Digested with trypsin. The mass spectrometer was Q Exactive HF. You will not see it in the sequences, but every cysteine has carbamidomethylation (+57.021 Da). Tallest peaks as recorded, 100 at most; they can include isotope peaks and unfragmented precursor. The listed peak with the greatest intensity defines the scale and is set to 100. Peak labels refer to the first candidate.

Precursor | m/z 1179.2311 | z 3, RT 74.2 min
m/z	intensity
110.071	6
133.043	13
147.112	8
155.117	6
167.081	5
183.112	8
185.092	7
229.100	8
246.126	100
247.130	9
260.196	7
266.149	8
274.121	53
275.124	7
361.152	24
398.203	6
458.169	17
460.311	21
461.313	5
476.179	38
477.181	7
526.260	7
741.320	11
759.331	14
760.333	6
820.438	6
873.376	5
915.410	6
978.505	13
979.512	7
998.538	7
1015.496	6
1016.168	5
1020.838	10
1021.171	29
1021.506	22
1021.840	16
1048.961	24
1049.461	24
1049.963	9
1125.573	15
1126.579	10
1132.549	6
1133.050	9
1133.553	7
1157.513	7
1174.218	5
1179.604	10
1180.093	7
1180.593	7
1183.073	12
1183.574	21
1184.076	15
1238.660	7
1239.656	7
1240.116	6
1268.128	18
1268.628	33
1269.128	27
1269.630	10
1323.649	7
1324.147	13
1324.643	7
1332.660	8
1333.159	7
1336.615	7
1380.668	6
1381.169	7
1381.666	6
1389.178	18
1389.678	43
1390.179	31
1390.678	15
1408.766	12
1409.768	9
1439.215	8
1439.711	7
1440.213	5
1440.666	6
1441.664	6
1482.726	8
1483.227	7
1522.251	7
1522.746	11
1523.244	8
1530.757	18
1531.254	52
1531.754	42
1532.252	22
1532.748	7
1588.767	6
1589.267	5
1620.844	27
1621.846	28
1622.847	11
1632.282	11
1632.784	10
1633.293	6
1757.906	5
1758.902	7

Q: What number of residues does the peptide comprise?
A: 33 residues.

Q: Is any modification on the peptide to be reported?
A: No.

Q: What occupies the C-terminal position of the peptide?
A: Lysine, symbol K.

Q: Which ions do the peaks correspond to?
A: imm H = 110.07; a(1)+ = 133.04; y(1)+ = 147.11; internal-PS-H2O = 167.08; internal-PS = 185.09; a(2)+ = 246.13; a(2)+ isotope = 247.13; y(2)+ = 260.20; b(2)+ = 274.12; b(2)+ isotope = 275.12; b(3)+ = 361.15; internal-PSVN = 398.20; b(4)-H2O+ = 458.17; y(4)+ = 460.31; y(4)+ isotope = 461.31; b(4)+ = 476.18; b(4)+ isotope = 477.18; internal-PSVNQ = 526.26; b(7)-H2O+ = 741.32; b(7)+ = 759.33; b(7)+ isotope = 760.33; y(8)+ = 820.44; b(8)+ = 873.38; y(10)+ = 978.51; y(10)+ isotope = 979.51; y(11)+ = 1125.57; y(11)+ isotope = 1126.58; y(21)++ = 1132.55; y(21)++ isotope = 1133.05; y(21)++ 2nd isotope = 1133.55; y(22)++ = 1183.07; y(22)++ isotope = 1183.57; y(22)++ 2nd isotope = 1184.08; y(12)+ = 1238.66; y(12)+ isotope = 1239.66; y(24)++ = 1268.13; y(24)++ isotope = 1268.63; y(24)++ 2nd isotope = 1269.13; y(24)++ 3rd isotope = 1269.63; y(25)-NH3++ = 1323.65; y(25)-NH3++ isotope = 1324.15; y(25)-NH3++ 2nd isotope = 1324.64; y(26)-NH3++ = 1380.67; y(26)-NH3++ isotope = 1381.17; y(26)-NH3++ 2nd isotope = 1381.67; y(26)++ = 1389.18; y(26)++ isotope = 1389.68; y(26)++ 2nd isotope = 1390.18; y(26)++ 3rd isotope = 1390.68; y(14)+ = 1408.77; y(14)+ isotope = 1409.77; y(29)++ = 1530.76; y(29)++ isotope = 1531.25; y(29)++ 2nd isotope = 1531.75; y(29)++ 3rd isotope = 1532.25; y(16)+ = 1620.84; y(16)+ isotope = 1621.85; y(16)+ 2nd isotope = 1622.85; y(17)+ = 1757.91; y(17)+ isotope = 1758.90

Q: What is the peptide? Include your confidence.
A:
#1 CLSDPSVNQGLTCAQFHPDGLIFGTGTSDSLIK [almost certain, 99%]

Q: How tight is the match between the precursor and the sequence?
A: The computed m/z is 1179.2326; the error is therefore -1.3 ppm.

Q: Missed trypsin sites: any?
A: There are none.